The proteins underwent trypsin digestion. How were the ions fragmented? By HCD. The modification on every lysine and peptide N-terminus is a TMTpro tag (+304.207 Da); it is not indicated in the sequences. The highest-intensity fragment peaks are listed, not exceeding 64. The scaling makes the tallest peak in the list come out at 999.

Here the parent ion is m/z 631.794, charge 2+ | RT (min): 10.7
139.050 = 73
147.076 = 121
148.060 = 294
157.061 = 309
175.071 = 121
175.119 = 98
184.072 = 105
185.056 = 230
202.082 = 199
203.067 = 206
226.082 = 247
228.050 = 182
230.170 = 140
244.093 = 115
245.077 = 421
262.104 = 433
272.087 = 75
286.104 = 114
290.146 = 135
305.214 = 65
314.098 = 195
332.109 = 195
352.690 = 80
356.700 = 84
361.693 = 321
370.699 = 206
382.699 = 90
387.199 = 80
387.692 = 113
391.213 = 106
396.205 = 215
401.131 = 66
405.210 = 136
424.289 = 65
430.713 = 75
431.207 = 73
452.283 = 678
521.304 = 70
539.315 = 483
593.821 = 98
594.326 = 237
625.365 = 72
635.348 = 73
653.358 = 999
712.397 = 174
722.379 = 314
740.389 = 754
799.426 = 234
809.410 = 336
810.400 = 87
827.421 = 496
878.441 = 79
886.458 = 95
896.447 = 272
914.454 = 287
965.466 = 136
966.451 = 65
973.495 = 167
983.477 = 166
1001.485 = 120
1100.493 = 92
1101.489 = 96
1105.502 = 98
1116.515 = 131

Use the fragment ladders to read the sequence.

Precursor m/z 631.794 at 2+ works out to 1261.573 Da neutral mass.

b series, read from the N-terminus, starting from a proton (1.007):
b1 452.283: +451.276 = F with the terminal +304.21
b2 539.315: +87.032 = S
b3 653.358: +114.043 = N
b4 740.389: +87.031 = S
b5 827.421: +87.032 = S
b6 914.454: +87.033 = S
b7 1001.485: +87.031 = S
The gap from the last b ion to the whole peptide (MH+, less water) is 243.09, which corresponds to a gap (could be D + Q, or E + N, or G + W, in either order)

From these steps alone: FSNSSSS[gap 243.09].

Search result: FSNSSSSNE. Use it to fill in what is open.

Gap 243.09 -> NE (243.086)
Peptide mass: 1261.575 Da (calculated).

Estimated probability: 0.99
Annotation:
m/z 147.08: internal-SS-CO
m/z 148.06: y(1)+
m/z 157.06: internal-SS-H2O
m/z 175.07: internal-SS
m/z 184.07: internal-SN-H2O
m/z 202.08: internal-SN
m/z 244.09: y(2)-H2O+
m/z 245.08: y(2)-NH3+
m/z 262.10: y(2)+
m/z 305.21: whole tag
m/z 332.11: y(3)-NH3+
m/z 424.29: a(1)+
m/z 452.28: b(1)+
m/z 521.30: b(2)-H2O+
m/z 539.32: b(2)+
m/z 625.37: a(3)+
m/z 635.35: b(3)-H2O+
m/z 653.36: b(3)+
m/z 712.40: a(4)+
m/z 722.38: b(4)-H2O+
m/z 740.39: b(4)+
m/z 799.43: a(5)+
m/z 809.41: b(5)-H2O+
m/z 810.40: b(5)-NH3+
m/z 827.42: b(5)+
m/z 886.46: a(6)+
m/z 896.45: b(6)-H2O+
m/z 914.45: b(6)+
m/z 973.50: a(7)+
m/z 983.48: b(7)-H2O+
m/z 1001.49: b(7)+